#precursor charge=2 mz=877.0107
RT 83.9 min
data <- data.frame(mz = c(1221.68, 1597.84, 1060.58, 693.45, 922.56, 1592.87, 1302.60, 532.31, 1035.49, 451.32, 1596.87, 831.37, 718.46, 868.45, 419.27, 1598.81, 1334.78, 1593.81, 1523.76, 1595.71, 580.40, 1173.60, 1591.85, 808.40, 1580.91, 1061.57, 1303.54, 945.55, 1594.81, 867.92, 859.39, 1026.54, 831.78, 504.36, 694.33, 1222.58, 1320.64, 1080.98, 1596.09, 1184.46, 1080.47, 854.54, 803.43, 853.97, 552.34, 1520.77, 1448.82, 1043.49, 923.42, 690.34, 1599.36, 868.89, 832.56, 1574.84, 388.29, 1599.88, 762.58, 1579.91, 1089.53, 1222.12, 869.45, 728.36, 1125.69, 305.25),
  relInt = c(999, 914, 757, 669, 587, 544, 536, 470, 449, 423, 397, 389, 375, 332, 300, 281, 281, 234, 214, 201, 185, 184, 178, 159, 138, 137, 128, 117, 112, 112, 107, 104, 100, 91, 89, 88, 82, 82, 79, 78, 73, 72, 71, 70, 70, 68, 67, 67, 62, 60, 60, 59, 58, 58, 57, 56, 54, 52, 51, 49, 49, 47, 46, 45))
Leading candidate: (+304.21)-NIWINDLEK(+304.21)
Match probability: 0.99
Elemental formula: C68[13C]14H131N15[15N]4O22
Theoretical neutral mass: 1752.0067 Da
Precursor mass error: +0.1 ppm
Backbone bonds with an ion: 8 of 8
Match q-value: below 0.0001
Source protein: 5-methyltetrahydropteroyltriglutamate--homocysteine methyltransferase (metE, A0A291QLD3)
Residues: 306-314
Species: Streptomyces formicae
Measured neutral mass: 1752.007 Da
Residues whose order the peaks leave open: none
Assigned peaks: 451.32: y1, 580.40: y2, 693.45: y3, 808.40: y4, 922.56: y5, 1035.49: y6, 1221.68: y7, 1334.78: y8, 419.27: b1, 532.31: b2, 718.46: b3, 831.37: b4, 945.55: b5, 1060.58: b6, 1173.60: b7, 1302.60: b8, 1043.49: b6-NH3, 504.36: a2, 690.34: a3, 803.43: a4, 867.92: precursor-H2O++, 694.33: y3 13C, 923.42: y5 13C, 1061.57: b6 13C, 1303.54: b8 13C

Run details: Material from Streptomyces formicae was analysed. Sample details: material: whole-cell biomass; medium: SFM agar; time: 5 days growth. Digestion protease: trypsin. Fragmentation: CID; instrument: Orbitrap Eclipse. Expect fragment mass errors of up to 0.5 m/z.